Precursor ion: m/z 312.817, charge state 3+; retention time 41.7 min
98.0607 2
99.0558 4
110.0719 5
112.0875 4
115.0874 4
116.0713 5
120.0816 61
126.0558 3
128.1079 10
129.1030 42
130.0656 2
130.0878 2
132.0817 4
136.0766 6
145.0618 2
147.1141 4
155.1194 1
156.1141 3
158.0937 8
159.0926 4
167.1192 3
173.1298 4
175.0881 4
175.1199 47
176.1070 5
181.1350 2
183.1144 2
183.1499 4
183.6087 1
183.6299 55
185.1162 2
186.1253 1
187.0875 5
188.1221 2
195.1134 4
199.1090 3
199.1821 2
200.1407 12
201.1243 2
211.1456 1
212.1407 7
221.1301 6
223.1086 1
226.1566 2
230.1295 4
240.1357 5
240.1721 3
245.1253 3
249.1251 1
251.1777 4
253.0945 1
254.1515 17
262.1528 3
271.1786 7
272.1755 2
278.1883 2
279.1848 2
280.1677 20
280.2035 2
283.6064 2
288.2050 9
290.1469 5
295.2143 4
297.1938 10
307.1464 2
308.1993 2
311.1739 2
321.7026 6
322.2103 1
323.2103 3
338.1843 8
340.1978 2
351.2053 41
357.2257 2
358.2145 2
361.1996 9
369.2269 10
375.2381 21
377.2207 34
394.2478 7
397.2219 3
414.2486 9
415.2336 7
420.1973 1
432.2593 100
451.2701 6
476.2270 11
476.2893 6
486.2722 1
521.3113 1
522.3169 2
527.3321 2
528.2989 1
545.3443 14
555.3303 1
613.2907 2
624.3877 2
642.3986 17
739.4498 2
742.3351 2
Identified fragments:
  175.1199 y1
  361.1996 y2
  476.2270 y3
  613.2907 y4
  307.1464 y4^2
  742.3351 y5
  420.1973 y6^2
  195.1134 b2
  158.0937 y1-NH3
  167.1192 a2
  110.0719 immonium H
  112.0875 immonium R-NH3
  159.0926 immonium W
Possible sequences:
  PPEHDWR (confidence 80%)

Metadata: Origin (species): Bombyx mori. Sample details: material: whole animal; time: egg, freshly laid (white); stage: egg. Digestion of the proteins employed trypsin. Instrument: Orbitrap Exploris 480 (fragmentation by HCD).